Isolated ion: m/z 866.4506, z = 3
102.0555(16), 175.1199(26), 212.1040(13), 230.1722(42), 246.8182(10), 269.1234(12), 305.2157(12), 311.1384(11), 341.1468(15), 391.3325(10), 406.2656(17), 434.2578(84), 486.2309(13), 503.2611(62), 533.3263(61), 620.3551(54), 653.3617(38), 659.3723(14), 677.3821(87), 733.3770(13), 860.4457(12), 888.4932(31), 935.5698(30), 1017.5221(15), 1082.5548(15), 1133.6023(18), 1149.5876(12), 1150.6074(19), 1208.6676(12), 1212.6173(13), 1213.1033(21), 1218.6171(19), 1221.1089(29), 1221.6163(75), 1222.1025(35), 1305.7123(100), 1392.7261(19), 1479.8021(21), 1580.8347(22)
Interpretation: [+304.2071]-EVSGPNETSSPGSEK[+304.2071]PSGSR
Confidence in the match: 0.99
Chemical formula: C95[13C]14H179N27[15N]4O41; Error: +2.8 ppm; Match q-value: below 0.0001; Protein match: SRC kinase signaling inhibitor 1 (Srcin1, Q9QWI6); Residues: 1213-1232; Precursor neutral mass: 2596.330 Da; Residues whose order the peaks leave open: P5-N6, G12-E14, P16-S19
Annotated peaks:
y1 175.1199
y5 503.2611
y6 935.5698
y9 1208.6676
y10 1305.7123
y10^2 653.3617
y11 1392.7261
y12 1479.8021
y13 1580.8347
y19^2 1082.5548
b1 434.2578
b2 533.3263
b3 620.3551
b4 677.3821
b6 888.4932
b7 1017.5221
y5-17 486.2309
b4-18 659.3723
a1 406.2656
precursor-18^3 860.4457
int PN 212.1040
int GPN 269.1234
int PNE 341.1468
E immonium 102.0555
cleaved tag 305.2157

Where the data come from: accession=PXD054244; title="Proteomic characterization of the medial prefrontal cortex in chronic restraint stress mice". Sample source (organism): Mus musculus. Sample details: material: medial prefrontal cortex. Enzyme used for proteolysis: trypsin. Measured on Orbitrap Fusion Lumos.